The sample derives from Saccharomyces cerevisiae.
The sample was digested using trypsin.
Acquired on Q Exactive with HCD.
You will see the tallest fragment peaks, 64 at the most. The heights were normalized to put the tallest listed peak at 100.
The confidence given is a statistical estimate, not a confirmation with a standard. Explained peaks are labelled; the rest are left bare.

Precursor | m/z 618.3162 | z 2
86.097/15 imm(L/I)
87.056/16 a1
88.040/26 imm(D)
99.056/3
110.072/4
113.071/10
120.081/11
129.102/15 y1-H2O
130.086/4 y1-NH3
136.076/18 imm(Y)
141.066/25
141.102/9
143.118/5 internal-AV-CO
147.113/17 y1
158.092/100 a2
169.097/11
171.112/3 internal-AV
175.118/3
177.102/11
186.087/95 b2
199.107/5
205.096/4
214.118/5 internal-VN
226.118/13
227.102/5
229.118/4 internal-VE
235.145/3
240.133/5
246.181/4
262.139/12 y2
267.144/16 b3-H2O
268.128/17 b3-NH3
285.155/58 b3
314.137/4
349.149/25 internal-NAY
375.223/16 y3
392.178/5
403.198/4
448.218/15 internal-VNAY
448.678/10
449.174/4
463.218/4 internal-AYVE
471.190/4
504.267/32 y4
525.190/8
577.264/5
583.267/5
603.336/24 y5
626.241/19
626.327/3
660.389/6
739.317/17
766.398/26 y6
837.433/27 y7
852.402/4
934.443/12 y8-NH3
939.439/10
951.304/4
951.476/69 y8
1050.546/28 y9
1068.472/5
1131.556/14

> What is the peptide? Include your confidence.
1) NAVNAYVELDK - 0.99